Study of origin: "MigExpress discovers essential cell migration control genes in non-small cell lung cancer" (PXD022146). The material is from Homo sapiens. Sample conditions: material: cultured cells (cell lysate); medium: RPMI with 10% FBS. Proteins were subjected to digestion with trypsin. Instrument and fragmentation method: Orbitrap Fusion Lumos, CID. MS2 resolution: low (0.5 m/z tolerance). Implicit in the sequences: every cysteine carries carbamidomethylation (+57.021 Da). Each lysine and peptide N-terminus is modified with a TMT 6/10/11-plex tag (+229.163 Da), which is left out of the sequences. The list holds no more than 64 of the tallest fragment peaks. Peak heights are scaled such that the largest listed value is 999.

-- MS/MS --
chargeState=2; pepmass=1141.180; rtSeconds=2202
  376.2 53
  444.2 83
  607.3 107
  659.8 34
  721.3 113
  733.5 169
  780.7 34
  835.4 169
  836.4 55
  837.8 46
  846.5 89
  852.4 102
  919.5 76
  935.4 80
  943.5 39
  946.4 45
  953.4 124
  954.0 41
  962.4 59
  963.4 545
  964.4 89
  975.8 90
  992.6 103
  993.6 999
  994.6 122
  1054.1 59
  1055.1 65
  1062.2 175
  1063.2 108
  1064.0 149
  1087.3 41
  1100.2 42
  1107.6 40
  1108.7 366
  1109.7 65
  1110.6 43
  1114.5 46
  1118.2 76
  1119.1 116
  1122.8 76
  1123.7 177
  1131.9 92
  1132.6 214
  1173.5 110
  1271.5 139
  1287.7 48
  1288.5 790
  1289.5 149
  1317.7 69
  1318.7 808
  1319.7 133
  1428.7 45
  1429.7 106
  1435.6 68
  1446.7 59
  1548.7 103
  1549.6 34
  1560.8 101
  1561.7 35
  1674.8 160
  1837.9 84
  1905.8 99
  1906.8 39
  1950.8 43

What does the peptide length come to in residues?
The peptide has 13 residues.

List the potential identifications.
TLYNNQPIDFLKK
Certainty: 0.99
Other contenders: none found

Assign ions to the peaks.
993.6 [y4], 1318.7 [y7], 1288.5 [b9], 963.4 [b6], 1108.7 [y5], 835.4 [b5], 733.5 [y2], 1674.8 [y10], 1289.5 [b9 M+1], 1271.5 [b9-NH3], 1319.7 [y7 M+1], 953.4 [b12^2], 994.6 [y4 M+1], 721.3 [b4], 1173.5 [b8], 607.3 [b3], 1429.7 [y8-NH3], 1548.7 [b11], 1560.8 [y9], 1131.9 [precursor-H2O^2], 846.5 [y3], 964.4 [b6 M+1], 1837.9 [y11], 444.2 [b2], 935.4 [a6], 919.5 [y11^2], 1435.6 [b10], 1109.7 [y5 M+1], 1446.7 [y8], 836.4 [b5 M+1], 376.2 [y1], 837.8 [y10^2], 946.4 [b6-NH3], 1428.7 [y8-H2O], 1561.7 [y9 M+1], 1549.6 [b11 M+1], 659.8 [y7^2], 780.7 [y9^2]

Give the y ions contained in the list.
y1, y2, y3, y4, y5, y7, y8, y9, y10 and y11.

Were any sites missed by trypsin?
Total missed: 1 (after K12).